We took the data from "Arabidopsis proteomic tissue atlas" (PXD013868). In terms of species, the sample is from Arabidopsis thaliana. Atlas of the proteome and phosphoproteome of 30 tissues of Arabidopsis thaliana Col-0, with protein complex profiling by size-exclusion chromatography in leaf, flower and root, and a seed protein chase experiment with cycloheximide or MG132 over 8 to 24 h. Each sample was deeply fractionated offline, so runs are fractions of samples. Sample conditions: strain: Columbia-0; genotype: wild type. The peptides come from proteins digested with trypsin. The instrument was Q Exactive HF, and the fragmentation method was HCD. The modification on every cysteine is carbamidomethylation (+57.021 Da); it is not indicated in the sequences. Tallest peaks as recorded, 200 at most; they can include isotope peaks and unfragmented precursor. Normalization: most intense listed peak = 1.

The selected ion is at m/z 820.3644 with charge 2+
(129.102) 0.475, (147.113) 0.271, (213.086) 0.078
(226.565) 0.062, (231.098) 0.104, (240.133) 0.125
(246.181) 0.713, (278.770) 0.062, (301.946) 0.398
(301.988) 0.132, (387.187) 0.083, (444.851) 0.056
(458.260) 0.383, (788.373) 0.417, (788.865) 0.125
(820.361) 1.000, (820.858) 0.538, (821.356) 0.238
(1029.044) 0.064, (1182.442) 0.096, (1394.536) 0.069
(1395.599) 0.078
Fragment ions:
147.113	y1
246.181	y2
458.260	y4
387.187	b3
1394.536	b11
129.102	y1-H2O
240.133	b2-H2O
820.361	p^2+
213.086	internal PD
820.858	p^2+ M+1
821.356	p^2+ M+2
Candidate peptides:
1. KEEFQDEEM(ox)PDVK (0.90)
Mods: oxidation on M9
Elemental formula: C69H106N16O28S
Monoisotopic mass: 1638.7083 Da
Precursor mass error: +3.6 ppm
Intensity explained: 71%
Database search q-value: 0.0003
Precursor neutral mass: 1638.714 Da